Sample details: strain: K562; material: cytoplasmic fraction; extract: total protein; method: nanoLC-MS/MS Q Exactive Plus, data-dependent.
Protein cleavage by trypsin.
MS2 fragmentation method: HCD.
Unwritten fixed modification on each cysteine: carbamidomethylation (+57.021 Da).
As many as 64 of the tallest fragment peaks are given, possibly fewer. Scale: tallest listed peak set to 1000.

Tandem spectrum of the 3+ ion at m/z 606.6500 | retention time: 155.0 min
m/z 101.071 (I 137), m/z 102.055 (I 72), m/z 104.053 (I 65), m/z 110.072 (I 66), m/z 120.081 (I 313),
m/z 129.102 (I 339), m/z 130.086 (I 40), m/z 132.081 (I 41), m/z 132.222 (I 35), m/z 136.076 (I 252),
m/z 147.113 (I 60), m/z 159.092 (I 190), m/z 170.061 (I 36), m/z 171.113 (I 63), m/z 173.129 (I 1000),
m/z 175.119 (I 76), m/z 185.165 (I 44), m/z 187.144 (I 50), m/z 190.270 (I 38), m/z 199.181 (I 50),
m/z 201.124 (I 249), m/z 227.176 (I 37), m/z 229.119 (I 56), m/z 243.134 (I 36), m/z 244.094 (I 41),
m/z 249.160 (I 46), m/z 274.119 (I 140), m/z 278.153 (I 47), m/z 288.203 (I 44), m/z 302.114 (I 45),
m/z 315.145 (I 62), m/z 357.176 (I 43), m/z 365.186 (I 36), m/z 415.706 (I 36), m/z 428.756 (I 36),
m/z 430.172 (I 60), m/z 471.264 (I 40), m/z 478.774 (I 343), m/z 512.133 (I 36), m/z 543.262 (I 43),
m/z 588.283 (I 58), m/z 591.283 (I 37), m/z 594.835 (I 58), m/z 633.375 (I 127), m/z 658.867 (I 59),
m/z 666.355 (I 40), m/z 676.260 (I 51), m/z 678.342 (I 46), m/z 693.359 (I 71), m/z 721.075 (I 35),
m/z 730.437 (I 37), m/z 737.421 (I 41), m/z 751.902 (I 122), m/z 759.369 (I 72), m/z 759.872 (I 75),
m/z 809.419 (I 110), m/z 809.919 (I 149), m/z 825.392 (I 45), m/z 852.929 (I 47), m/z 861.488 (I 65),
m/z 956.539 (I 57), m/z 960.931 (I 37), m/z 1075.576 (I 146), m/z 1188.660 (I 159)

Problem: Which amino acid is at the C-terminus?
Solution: Lysine, K.

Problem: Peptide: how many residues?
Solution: 15 residues in total.

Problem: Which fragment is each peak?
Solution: immonium Q = 101.071, immonium M = 104.053, y1-H2O = 129.102, y1-NH3 = 130.086, y1 = 147.113, immonium W = 159.092, a2 = 173.129, int LL-CO = 199.181, b2 = 201.124, int LL = 227.176, int LD = 229.119, int DW-CO = 274.119, y2 = 278.153, int DW = 302.114, int WQ = 315.145, int QID = 357.176, int DWQ = 430.172, y10++ = 594.835, y5 = 633.375, y11++ = 658.867, y12++ = 751.902, y13++ = 809.419, y13++ iso1 = 809.919, y7 = 861.488, y9 = 1075.576, y10 = 1188.660

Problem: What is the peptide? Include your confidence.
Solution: SLDWQIDVDLLNKMK (90%)

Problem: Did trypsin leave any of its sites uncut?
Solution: The enzyme failed to cut after K13, giving a count of 1.

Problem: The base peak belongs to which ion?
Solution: The ion a2 gives the peak at m/z 173.129; it corresponds to the first 2 residues (SL), charge 1+, minus CO.

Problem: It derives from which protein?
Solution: 26S proteasome non-ATPase regulatory subunit 6 (PSMD6, Q15008), residues 60 to 74.